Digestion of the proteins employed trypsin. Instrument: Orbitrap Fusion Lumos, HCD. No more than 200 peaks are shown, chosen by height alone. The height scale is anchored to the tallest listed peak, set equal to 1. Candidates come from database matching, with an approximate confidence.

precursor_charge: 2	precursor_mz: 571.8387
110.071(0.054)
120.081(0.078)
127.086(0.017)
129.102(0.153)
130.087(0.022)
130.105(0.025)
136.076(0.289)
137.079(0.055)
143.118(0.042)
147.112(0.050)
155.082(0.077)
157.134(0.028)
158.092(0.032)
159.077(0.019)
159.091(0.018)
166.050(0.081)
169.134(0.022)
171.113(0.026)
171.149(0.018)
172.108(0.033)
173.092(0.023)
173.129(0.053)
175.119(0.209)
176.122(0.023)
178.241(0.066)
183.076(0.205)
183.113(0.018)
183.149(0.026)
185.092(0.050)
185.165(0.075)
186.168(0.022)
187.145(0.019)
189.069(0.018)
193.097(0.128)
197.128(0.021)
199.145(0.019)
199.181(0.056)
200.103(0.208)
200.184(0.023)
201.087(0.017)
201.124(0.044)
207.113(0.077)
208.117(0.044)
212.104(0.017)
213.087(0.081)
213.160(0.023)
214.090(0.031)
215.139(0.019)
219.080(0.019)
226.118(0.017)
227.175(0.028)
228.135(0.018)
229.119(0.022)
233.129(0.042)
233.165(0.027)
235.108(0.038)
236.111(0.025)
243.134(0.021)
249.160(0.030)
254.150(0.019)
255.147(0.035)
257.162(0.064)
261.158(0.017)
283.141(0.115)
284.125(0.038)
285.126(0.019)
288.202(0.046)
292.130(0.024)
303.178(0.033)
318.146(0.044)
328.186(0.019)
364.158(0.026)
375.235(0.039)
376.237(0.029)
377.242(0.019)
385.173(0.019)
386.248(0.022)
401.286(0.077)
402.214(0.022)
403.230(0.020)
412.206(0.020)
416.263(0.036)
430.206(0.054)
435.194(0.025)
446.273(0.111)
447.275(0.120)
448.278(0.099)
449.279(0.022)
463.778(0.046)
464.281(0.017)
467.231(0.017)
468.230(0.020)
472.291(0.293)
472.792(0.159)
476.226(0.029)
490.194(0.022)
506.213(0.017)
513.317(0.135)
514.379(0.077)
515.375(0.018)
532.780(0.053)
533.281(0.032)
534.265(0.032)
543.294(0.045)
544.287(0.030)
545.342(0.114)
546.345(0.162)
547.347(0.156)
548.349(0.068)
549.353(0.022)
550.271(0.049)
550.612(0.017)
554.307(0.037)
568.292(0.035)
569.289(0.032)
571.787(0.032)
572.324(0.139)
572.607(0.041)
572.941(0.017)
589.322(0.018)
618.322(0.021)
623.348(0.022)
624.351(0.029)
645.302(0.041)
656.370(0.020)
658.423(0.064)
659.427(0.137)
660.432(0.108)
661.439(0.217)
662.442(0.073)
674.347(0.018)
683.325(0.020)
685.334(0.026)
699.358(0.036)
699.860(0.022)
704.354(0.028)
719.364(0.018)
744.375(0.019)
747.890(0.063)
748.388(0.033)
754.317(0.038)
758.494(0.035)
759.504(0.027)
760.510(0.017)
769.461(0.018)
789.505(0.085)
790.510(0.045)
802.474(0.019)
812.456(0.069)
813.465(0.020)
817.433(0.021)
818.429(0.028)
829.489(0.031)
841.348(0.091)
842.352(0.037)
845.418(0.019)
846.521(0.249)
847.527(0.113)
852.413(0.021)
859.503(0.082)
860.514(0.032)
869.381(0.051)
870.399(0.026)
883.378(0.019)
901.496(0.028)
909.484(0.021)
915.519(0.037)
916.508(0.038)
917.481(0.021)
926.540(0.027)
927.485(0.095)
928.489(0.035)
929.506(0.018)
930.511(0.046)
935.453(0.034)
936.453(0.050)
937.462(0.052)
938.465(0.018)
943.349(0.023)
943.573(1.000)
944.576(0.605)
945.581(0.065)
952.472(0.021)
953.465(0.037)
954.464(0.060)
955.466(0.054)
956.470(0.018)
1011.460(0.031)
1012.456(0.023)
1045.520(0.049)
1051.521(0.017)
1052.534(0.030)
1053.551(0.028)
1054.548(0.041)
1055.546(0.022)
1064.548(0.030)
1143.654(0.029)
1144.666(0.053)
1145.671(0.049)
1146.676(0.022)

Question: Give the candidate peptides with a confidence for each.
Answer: AQPGQFIILR (near certain, 99%)

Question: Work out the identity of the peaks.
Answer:
mz,ion
175.12,y1
288.20,y2
401.29,y3
661.44,y5
789.51,y6
846.52,y7
943.57,y8
472.29,y8^2
200.10,b2
158.09,y1-NH3
829.49,y7-NH3
926.54,y8-NH3
463.78,y8-NH3^2
183.08,b2-NH3
172.11,a2
283.14,internal QPG
430.21,internal PGQF
543.29,internal PGQFI
120.08,immonium F
176.12,y1 iso1
464.28,y8-NH3^2 iso1
472.79,y8^2 iso1
662.44,y5 iso1
790.51,y6 iso1
847.53,y7 iso1
944.58,y8 iso1
945.58,y8 iso2

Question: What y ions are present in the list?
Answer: y1, y2, y3, y5, y6, y7 and y8.

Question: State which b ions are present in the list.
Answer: b2.